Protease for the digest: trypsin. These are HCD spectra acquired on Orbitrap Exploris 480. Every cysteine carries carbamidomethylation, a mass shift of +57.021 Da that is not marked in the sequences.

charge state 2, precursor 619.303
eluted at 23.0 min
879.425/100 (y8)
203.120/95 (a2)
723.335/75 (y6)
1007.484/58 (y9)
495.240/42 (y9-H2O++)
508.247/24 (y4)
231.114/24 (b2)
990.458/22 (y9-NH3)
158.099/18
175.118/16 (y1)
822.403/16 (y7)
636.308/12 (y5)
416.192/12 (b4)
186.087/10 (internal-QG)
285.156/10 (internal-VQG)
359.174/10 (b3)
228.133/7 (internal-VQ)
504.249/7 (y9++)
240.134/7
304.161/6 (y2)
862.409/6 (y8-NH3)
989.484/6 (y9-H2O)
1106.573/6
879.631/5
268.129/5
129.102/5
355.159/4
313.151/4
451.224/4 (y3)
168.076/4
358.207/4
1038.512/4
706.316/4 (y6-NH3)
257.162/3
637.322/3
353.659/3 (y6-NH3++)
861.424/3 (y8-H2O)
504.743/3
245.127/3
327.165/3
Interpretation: MVQGVSQGFER
Confidence: 0.99
Alternatives: none
Mods: none; Chemical formula: C52H84N16O17S; Theoretical neutral mass: 1236.5921 Da; Cleavages seen: 9 of 10; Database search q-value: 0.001; Neutral mass: 1236.591 Da; Order not fixed by the main ion series: M1-V2